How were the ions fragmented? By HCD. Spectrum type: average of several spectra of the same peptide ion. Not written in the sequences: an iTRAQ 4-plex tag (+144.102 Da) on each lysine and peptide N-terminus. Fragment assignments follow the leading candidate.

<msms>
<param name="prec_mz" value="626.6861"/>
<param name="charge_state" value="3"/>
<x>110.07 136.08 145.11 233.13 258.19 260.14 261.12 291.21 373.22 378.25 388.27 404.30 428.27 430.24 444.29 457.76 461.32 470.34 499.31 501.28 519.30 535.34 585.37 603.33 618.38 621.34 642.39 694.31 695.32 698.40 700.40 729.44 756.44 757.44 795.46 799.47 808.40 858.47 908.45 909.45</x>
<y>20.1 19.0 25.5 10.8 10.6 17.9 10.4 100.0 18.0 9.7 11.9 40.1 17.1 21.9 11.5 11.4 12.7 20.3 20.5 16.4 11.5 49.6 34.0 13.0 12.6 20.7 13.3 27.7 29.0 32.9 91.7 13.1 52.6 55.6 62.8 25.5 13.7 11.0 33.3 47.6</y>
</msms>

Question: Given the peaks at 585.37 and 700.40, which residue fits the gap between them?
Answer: Difference 115.03, in line with aspartate (D) (residue mass 115.03).

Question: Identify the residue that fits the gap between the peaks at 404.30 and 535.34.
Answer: The gap comes to 131.04. The residue that fits is methionine (M), residue mass 131.04.

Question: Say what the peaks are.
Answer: y1 (291.21), y2 (404.30), y3 (535.34), y4 (698.40), y5 (795.46), b1 (260.14), b2 (373.22), b4 (585.37), b5 (700.40), b6 (799.47), a3 (444.29), internal PY-CO (233.13), internal PY (261.12), immonium H (110.07), immonium Y (136.08), cleaved tag (145.11)

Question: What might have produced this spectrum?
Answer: DIVLDVFHPYMIK, 0.99

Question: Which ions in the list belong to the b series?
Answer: b1, b2, b4, b5 and b6.

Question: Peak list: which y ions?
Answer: y1, y2, y3, y4 and y5.